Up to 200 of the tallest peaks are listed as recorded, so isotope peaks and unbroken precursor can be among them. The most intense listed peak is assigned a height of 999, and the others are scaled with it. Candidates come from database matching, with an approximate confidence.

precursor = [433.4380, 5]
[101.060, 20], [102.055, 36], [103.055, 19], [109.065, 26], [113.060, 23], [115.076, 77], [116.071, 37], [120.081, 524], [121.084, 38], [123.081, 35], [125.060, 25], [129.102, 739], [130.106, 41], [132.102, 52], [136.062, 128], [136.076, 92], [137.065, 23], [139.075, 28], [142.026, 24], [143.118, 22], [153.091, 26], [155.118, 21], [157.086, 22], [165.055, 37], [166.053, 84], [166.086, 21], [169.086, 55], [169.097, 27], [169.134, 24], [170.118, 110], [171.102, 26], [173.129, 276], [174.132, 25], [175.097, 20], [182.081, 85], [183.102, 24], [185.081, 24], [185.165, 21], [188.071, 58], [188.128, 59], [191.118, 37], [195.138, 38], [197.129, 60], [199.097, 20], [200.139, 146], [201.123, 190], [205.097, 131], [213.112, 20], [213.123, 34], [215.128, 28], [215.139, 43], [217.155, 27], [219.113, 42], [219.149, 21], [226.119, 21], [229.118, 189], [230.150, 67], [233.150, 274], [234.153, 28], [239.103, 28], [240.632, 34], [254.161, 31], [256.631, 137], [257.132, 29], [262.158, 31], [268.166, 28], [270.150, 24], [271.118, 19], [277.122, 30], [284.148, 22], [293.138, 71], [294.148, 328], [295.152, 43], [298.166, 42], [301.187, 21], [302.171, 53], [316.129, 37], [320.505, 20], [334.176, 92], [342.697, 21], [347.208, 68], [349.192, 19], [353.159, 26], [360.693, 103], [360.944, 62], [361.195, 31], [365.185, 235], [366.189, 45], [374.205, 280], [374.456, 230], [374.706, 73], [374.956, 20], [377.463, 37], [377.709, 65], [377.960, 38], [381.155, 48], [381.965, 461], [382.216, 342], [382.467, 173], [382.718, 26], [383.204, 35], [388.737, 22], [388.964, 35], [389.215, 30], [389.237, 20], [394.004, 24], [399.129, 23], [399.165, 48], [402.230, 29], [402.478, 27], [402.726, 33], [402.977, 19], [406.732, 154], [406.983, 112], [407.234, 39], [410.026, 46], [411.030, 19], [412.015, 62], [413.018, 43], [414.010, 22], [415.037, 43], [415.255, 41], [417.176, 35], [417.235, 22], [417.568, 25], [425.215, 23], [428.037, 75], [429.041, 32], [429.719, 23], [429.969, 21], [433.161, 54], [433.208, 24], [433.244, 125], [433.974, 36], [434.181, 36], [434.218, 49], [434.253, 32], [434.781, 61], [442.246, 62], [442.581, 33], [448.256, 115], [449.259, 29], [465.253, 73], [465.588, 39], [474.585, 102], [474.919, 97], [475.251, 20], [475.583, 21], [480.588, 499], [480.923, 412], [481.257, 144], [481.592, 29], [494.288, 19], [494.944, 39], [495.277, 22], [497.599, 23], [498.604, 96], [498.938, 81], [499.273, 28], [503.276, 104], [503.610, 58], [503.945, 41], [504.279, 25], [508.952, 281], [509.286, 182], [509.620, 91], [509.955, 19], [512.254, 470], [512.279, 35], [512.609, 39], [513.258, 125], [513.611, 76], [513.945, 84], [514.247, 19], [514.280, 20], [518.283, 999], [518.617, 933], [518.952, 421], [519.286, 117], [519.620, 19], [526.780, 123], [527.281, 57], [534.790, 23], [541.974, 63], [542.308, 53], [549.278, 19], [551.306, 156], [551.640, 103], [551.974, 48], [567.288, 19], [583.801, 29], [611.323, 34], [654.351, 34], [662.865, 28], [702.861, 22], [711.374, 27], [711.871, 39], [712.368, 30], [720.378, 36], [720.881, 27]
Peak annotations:
mz,ion
166.053,y1
294.148,y2
365.185,y3
512.254,y4
256.631,y4++
611.323,y5
262.158,b4++
388.737,b6++
534.790,b8++
662.865,b11++
442.246,b11+++
720.378,b12++
480.588,b12+++
518.283,b13+++
551.306,b14+++
230.150,y2-CH4SO
277.122,y2-NH3
301.187,y3-CH4SO
448.256,y4-CH4SO
302.171,b5-NH3++
654.351,b11-NH3++
711.374,b12-H2O++
711.871,b12-NH3++
347.208,FAK internal
383.204,PRE internal
102.055,immonium E
120.081,immonium F
136.076,immonium Y
121.084,immonium F 13C
257.132,y4++ 13C
295.152,y2 13C
366.189,y3 13C
389.237,b6++ 13C
442.581,b11+++ 13C
449.259,y4-CH4SO 13C
480.923,b12+++ 13C
481.257,b12+++ 13C2
481.592,b12+++ 13C3
513.258,y4 13C
518.617,b13+++ 13C
518.952,b13+++ 13C2
519.286,b13+++ 13C3
551.640,b14+++ 13C
551.974,b14+++ 13C2
712.368,b12-NH3++ 13C
720.881,b12++ 13C
What it could be:
1. (+42.01)-ARPRPREYKAGDLVFAKM(+15.99) (confidence 0.90)
Modifications: acetylation on the N-terminus and oxidation on M18
Formula: C96H155N29O26S
Theoretical neutral mass: 2162.1419 Da
Share of listed intensity explained: 41%
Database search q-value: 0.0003
Source protein: Hepatoma-derived growth factor-related protein 3 (Hdgfl3, Q9JMG7)
Observed mass: 2162.154 Da

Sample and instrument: The origin of the sample is Mus musculus. No protease was added before measurement. The spectra were recorded with HCD fragmentation.